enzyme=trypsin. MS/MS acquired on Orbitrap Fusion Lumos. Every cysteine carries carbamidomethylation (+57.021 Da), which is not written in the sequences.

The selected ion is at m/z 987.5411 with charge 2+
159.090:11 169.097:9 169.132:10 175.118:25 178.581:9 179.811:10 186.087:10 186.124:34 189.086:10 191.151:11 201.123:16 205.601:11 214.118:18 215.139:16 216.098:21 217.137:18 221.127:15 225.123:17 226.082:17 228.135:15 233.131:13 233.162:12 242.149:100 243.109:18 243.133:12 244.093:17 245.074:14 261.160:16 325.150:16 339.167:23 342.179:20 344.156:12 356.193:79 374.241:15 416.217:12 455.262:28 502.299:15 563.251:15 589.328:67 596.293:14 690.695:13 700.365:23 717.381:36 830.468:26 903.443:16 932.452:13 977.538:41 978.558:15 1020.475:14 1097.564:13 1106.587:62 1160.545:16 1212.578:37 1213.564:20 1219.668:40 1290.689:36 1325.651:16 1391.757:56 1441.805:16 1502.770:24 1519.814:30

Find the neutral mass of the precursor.
1973.068 Da, i.e. (m/z − 1.00728) × 2.

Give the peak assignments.
186.124 internal NV-CO, 214.118 internal NV, 215.139 internal LE-CO, 216.098 internal QS, 225.123 b2-NH3+, 228.135 internal VQ, 242.149 b2+, 243.109 internal QN, 243.133 internal LE, 261.160 internal FL, 339.167 b3-NH3+, 342.179 internal QNV, 344.156 internal QSQ, 356.193 b3+, 374.241 y3+, 455.262 b4+, 502.299 y4+, 589.328 y5+, 700.365 y6-NH3+, 717.381 y6+, 830.468 y7+, 977.538 y8+, 1106.587 y9+, 1219.668 y10+, 1290.689 y11+, 1391.757 y12+, 1502.770 y13-NH3+, 1519.814 y13+

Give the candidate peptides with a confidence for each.
LQNVQTALEFLQSQQVK, high, 99%

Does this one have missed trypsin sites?
Count: 0.

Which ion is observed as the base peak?
The peak at m/z 242.149 is b2+: the first 2 residues (LQ), charge 1+.

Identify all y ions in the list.
y3, y4, y5, y6, y7, y8, y9, y10, y11, y12 and y13.

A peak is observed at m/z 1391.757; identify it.
The signal at m/z 1391.757 is annotated y12+: the last 12 residues (TALEFLQSQQVK), charge 1+.